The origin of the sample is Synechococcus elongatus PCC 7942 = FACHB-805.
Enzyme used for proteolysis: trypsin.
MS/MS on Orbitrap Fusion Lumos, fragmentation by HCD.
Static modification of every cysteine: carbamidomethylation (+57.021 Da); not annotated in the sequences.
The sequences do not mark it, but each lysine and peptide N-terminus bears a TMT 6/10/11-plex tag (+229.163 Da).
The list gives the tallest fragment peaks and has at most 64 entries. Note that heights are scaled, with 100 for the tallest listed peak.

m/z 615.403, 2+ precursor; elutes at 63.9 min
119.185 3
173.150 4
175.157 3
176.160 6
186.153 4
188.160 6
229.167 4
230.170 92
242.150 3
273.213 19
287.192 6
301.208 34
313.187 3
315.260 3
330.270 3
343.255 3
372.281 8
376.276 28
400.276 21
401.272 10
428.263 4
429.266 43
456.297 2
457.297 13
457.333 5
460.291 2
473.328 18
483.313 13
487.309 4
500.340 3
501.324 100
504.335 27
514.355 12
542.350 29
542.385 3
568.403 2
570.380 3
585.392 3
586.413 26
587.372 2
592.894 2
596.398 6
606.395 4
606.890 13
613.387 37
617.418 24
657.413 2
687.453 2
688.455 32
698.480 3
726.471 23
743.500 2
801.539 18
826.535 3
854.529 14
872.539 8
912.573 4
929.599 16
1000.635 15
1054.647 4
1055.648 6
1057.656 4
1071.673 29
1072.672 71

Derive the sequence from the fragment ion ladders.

Precursor (2+) at m/z 615.403: neutral mass 1228.791 Da.

Starting from water plus a proton (19.018), the y series reads from the C-terminus:
y1 376.276: +357.258 = K(+229.16)
y2 504.335: +128.059 = Q
y3 617.418: +113.083 = L/I
y4 688.455: +71.037 = A
y5 801.539: +113.084 = L/I
y6 929.599: +128.060 = Q
Subtract the last y ion from the whole peptide (MH+): 300.20 = A with the terminal +229.16

b series from the N-terminal end, starting value H+ (1.007):
b1 301.208: +300.201 = A with the terminal +229.16
b2 429.266: +128.058 = Q
b3 542.350: +113.084 = L/I
b4 613.387: +71.037 = A
b5 726.471: +113.084 = L/I
b6 854.529: +128.058 = Q
MH+ minus water minus the last b ion: 357.26 = K(+229.16)

The peptide assignment is AQLALQK, for which the calculated mass is 1228.791 Da. The steps do not tell L from I, so the letters chosen there are not shown by the ladders.

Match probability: 0.99
Identified fragments:
m/z 376.276: y1+
m/z 504.335: y2+
m/z 617.418: y3+
m/z 688.455: y4+
m/z 801.539: y5+
m/z 401.272: y5++
m/z 929.599: y6+
m/z 301.208: b1+
m/z 429.266: b2+
m/z 542.350: b3+
m/z 613.387: b4+
m/z 726.471: b5+
m/z 854.529: b6+
m/z 487.309: y2-NH3+
m/z 912.573: y6-NH3+
m/z 273.213: a1+
m/z 514.355: a3+
m/z 585.392: a4+
m/z 698.480: a5+
m/z 826.535: a6+
m/z 606.395: prec-H2O++
m/z 606.890: prec-NH3++
m/z 242.150: QL internal
m/z 313.187: QLA internal
m/z 230.170: intact tag